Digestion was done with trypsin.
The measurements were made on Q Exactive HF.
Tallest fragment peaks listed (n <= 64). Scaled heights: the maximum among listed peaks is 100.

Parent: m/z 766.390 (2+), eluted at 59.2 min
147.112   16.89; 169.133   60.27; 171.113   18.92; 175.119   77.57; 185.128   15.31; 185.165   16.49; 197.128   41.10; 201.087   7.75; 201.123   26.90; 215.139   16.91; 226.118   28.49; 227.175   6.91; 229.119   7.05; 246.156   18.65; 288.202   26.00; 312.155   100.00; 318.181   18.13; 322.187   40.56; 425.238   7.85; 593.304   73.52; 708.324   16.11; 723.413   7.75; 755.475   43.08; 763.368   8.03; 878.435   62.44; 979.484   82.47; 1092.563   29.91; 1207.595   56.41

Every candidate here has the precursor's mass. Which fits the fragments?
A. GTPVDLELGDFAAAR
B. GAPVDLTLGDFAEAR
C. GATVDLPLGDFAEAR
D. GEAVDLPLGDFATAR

The answer is B. Ion types: b and y; matched: 2 for A, 9 for B, 5 for C and 2 for D.

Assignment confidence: very high, 99%
Annotated peaks: {"internal PV-CO": 169.133, "internal LG": 171.113, "y1": 175.119, "internal PV": 197.128, "internal AE": 201.087, "internal DL-CO": 201.123, "internal LT": 215.139, "b3": 226.118, "internal DL": 229.119, "y2": 246.156, "internal PVD": 312.155, "internal PVDL": 425.238, "y5": 593.304, "y6": 708.324, "y8": 878.435, "y9": 979.484, "y10": 1092.563, "y11": 1207.595}